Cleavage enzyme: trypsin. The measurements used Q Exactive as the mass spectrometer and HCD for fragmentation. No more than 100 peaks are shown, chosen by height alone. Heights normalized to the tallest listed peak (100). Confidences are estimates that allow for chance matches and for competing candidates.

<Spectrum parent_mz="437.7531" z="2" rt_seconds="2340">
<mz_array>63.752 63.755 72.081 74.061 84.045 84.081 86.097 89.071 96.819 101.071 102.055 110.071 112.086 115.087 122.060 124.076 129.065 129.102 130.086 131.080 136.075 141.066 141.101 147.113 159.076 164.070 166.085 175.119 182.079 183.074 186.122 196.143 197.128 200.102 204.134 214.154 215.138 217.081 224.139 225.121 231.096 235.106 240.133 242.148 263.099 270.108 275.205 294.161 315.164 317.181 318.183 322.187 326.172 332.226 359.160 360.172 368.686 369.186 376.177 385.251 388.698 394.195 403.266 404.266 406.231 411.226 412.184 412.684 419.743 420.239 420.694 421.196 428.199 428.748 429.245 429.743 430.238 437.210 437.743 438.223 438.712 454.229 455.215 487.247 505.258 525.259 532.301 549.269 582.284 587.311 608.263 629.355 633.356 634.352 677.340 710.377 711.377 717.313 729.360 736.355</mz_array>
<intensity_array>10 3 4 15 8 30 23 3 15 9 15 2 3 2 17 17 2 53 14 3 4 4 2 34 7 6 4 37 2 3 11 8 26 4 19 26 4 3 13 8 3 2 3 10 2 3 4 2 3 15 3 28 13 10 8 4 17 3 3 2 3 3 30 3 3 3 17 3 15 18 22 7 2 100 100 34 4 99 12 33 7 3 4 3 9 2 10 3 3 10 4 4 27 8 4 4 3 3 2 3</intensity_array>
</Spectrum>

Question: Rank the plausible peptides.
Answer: QLTEAGKK (high)

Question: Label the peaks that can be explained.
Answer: [(429.245, "p-NH3++"), (428.748, "p-H2O++"), (129.102, "y1-H2O"), (147.113, "y1"), (429.743, "p-NH3++ isotope"), (403.266, "y4"), (84.081, "immonium K-NH3"), (633.356, "y6"), (197.128, "internal-LT-H2O"), (214.154, "a2"), (86.097, "immonium L/I"), (102.055, "immonium E"), (74.061, "immonium T"), (317.181, "y6++"), (130.086, "y1-NH3"), (326.172, "b3-NH3"), (224.139, "b2-H2O"), (186.122, "internal-GK"), (532.301, "y5"), (332.226, "y3"), (242.148, "b2"), (101.071, "a1"), (84.045, "immonium E-H2O"), (225.121, "b2-NH3"), (710.377, "b7-H2O"), (275.205, "y2"), (215.138, "internal-LT"), (455.215, "b4-NH3"), (582.284, "b6-H2O"), (231.096, "internal-TE"), (711.377, "b7-H2O isotope"), (404.266, "y4 isotope"), (454.229, "b4-H2O"), (525.259, "b5-H2O"), (129.065, "internal-AG"), (385.251, "y4-H2O")]

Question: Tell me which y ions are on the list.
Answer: y1, y2, y3, y4, y5 and y6.

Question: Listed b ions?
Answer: b2.

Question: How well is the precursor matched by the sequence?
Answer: Referenced to the computed m/z of 437.7533, the error is -0.4 ppm.

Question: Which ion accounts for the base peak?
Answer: The signal at m/z 429.245 is annotated p-NH3++: the whole peptide after loss of ammonia.